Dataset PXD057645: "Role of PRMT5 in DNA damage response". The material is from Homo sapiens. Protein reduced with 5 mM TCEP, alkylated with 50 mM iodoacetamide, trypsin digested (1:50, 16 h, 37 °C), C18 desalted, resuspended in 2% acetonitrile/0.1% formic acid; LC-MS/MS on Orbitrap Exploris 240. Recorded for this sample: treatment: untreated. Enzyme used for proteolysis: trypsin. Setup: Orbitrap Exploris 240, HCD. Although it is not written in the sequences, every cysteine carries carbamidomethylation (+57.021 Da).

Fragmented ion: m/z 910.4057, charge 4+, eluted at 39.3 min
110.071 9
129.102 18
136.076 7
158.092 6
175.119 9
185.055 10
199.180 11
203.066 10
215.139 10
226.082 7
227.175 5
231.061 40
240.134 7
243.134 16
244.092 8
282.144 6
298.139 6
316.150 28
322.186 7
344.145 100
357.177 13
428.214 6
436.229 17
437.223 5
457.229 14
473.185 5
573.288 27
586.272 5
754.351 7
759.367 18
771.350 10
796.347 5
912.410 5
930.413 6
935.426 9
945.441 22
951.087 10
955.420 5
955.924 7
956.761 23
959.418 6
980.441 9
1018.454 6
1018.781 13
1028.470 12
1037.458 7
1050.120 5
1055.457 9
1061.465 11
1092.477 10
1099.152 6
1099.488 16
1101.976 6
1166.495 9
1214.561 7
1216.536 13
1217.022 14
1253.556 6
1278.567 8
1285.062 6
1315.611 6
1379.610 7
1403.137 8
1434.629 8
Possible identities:
1) DDIIENAPTTHTEEYSGEEKTWM(+15.99)WWHNFR | 0.99
Chemical formula: C162H224N42O53S
Matched intensity: 77%
Backbone bonds with an ion: 19 of 28
From protein: Protein arginine N-methyltransferase 5 (PRMT5, O14744)
Location: 165-193
Species: Homo sapiens
Peak labels:
110.071 9 imm. H
129.102 18 n/a
136.076 7 imm. Y
158.092 6 y1-NH3
175.119 9 y1
185.055 10 n/a
199.180 11 internal-II-CO
203.066 10 a2
215.139 10 internal-IE-CO
226.082 7 internal-EN-H2O
227.175 5 internal-II
231.061 40 b2
240.134 7 n/a
243.134 16 internal-IE
244.092 8 internal-EN
282.144 6 n/a
298.139 6 n/a
316.150 28 a3
322.186 7 y2
344.145 100 b3
357.177 13 internal-IEN
428.214 6 internal-IENA
436.229 17 y3
437.223 5 n/a
457.229 14 b4
473.185 5 n/a
573.288 27 y4
586.272 5 b5
754.351 7 y10^2
759.367 18 y5
771.350 10 b7
796.347 5 n/a
912.410 5 n/a
930.413 6 n/a
935.426 9 n/a
945.441 22 y6
951.087 10 n/a
955.420 5 y14^2
955.924 7 y14^2 iso1
956.761 23 y22^3
959.418 6 n/a
980.441 9 y23^3
1018.454 6 y24^3
1018.781 13 y24^3 iso1
1028.470 12 n/a
1037.458 7 n/a
1050.120 5 n/a
1055.457 9 n/a
1061.465 11 y25^3
1092.477 10 y7
1099.152 6 y26^3
1099.488 16 y26^3 iso1
1101.976 6 n/a
1166.495 9 n/a
1214.561 7 y8-CH4SO
1216.536 13 y18^2
1217.022 14 n/a
1253.556 6 n/a
1278.567 8 y8
1285.062 6 y19^2
1315.611 6 y9-CH4SO
1379.610 7 y9
1403.137 8 n/a
1434.629 8 y22^2